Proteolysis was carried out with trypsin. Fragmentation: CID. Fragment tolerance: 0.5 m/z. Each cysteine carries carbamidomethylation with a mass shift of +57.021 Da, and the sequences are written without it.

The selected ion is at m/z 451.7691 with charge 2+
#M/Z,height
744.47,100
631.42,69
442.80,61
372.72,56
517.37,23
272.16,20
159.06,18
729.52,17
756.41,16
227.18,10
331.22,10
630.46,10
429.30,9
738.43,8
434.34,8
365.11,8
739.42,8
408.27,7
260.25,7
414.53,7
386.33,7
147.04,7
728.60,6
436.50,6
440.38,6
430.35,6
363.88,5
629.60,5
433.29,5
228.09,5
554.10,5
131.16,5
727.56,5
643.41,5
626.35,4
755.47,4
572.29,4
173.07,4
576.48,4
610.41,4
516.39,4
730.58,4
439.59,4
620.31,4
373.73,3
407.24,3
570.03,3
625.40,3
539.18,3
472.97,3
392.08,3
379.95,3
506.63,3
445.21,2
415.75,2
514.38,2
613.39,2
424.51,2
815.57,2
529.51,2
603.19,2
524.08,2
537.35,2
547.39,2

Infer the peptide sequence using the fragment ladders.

Precursor neutral mass is 901.524 Da (m/z 451.7691, charge state 2+).

y ions in order from the C-terminus, measured from water plus a proton (19.018):
y1 147.04: +128.02 = K/Q
y2 260.25: +113.21 = L/I
y3 331.22: +70.97 = A
y ion 517.37: +186.15 = possibly W, or A + D, or E + G, or S + V (order not shown)
y ion 631.42: +114.05 = N
y ion 744.47: +113.05 = L/I
y ion 815.57: +71.10 = A
Between the last y ion and the whole peptide (MH+): 86.96 = S

b series | from N-terminus | start H+ (1.007):
b2 159.06: +158.05 = possibly A + S, or G + T (order not shown)
b3 272.16: +113.10 = L/I
b4 386.33: +114.17 = N
b ion 572.29: +185.96 = possibly W, or A + D, or E + G, or S + V (order not shown)
b ion 643.41: +71.12 = A
b ion 756.41: +113.00 = L/I
From: last b ion; to: whole peptide (MH+ - H2O); difference: 128.11 = K/Q

Reading, N- to C-terminus: SALN[gap 185.96]AL(K/Q) (unresolved stretches are given as masses). Mass does not tell L from I, so L stands for either.

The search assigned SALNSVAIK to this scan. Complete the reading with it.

185.96 Da is SV, whose residues add up to 186.100.
The whole peptide comes to 901.523 Da, against 901.524 measured.

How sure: 0.99
Ion assignments:
a(2)	131.16
y(1)	147.04
b(2)	159.06
y(2)	260.25
b(3)	272.16
y(3)	331.22
y(7)++	372.72
b(4)	386.33
parent-H2O++	442.80
a(5)	445.21
y(5)	517.37
b(6)	572.29
y(6)-H2O	613.39
b(7)-H2O	625.40
b(7)-NH3	626.35
y(6)	631.42
b(7)	643.41
b(8)-H2O	738.43
y(7)	744.47
b(8)	756.41
y(8)	815.57